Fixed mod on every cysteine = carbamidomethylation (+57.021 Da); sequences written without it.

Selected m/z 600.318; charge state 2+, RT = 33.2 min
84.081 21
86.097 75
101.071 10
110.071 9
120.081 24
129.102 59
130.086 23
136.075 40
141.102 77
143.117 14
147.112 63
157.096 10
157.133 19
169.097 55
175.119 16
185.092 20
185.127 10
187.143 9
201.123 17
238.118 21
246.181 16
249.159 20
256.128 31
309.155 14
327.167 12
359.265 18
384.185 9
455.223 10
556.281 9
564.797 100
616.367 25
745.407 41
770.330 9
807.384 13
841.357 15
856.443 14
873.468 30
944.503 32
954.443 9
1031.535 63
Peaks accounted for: y(1) 147.112, y(2) 246.181, y(3) 359.265, y(6) 616.367, y(7) 745.407, y(8) 873.468, y(9) 944.503, y(10) 1031.535, y(11)^2 564.797, b(2) 169.097, b(3) 256.128, b(4) 327.167, b(5) 455.223, b(10) 954.443, y(1)-18 129.102, y(1)-17 130.086, y(8)-17 856.443, y(11)-17^2 556.281, b(3)-18 238.118, b(4)-18 309.155, a(2) 141.102, internal-PS-28 157.096, internal-PS 185.092, internal-PSAQ 384.185, immonium K-17 84.081, immonium L/I 86.097, immonium Q 101.071
Interpretation: APSAQEAADLVK
Assignment confidence: near certain
Lower-ranked matches: none
PTMs: none | Chemical formula: C51H86N14O19 | Calculated monoisotopic mass: 1198.6194 Da | Bond coverage: 9 of 11 | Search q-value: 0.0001 | Stretches of unproven order: A7-D9

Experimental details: The sample was digested using trypsin.